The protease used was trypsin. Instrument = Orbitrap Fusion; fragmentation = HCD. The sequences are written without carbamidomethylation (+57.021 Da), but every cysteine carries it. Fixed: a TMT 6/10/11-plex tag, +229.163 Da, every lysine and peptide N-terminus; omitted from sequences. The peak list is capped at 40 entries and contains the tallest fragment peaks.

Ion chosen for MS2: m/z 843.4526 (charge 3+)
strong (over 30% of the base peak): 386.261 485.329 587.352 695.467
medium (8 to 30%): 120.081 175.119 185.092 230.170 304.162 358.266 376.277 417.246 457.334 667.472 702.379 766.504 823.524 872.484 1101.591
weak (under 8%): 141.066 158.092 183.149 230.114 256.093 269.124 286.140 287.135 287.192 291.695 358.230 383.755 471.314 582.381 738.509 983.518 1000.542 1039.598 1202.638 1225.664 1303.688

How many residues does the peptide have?
Its length is 23 residues.

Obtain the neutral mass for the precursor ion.
(m/z − 1.00728) × 3 = 2527.336 Da.

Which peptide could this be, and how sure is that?
1. GVVPLAGTDGETTTQGLDGLLER: 0.99

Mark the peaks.
485.329  b3
587.352  y5
386.261  b2
695.467  b5
175.119  y1
872.484  y8
230.170  tag ion
766.504  b6
358.266  a2
667.472  a5
457.334  a3
304.162  y2
702.379  y6
1101.591  y10
823.524  b7
417.246  y3
1202.638  y11
287.192  b1
287.135  y2-17
1000.542  y9
738.509  a6
983.518  y9-17
286.140  GLD internal
158.092  y1-17
1039.598  b9
582.381  b4
1225.664  b11
1303.688  y12
230.114  TQ internal